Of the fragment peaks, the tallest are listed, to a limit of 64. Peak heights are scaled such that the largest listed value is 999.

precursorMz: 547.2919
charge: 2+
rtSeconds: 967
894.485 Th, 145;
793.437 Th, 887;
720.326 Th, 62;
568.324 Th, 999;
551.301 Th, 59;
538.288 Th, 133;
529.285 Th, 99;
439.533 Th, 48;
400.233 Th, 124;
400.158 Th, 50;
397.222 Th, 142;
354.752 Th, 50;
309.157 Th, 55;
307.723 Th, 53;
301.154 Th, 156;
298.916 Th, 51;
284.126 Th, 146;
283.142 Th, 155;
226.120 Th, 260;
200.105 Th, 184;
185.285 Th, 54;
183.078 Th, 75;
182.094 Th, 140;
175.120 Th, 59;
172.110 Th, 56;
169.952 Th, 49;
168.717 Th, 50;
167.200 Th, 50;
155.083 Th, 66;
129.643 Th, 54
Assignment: QATPQPAPQR
How sure: 99%
Modifications: none
Bonds covered: 5 of 9
Protein: BAG domain-containing protein Samui isoform X1 (LOC113494748, A0A7E5VL35)
Location: 371-380
Measured neutral mass: 1092.569 Da
Fragment matches:
172.110	a2
175.120	y1
182.094	b2-H2O
183.078	b2-NH3
200.105	b2
226.120	internal PQ
283.142	b3-H2O
284.126	b3-NH3
301.154	b3
397.222	y7 2+
400.233	y3
538.288	precursor-H2O 2+
551.301	y5-NH3
568.324	y5
793.437	y7
894.485	y8

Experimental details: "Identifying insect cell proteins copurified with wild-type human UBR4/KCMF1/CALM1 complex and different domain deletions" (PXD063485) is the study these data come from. Sampled organism(s): Trichoplusia ni. The sample: strain: High Five cells; material: purified recombinant human UBR4/KCMF1/CALM1 complex with copurified insect proteins; extract: HisTrap affinity and size-exclusion purification. Protease: trypsin. Instrument used: Orbitrap Exploris 480. Fragmentation used: HCD.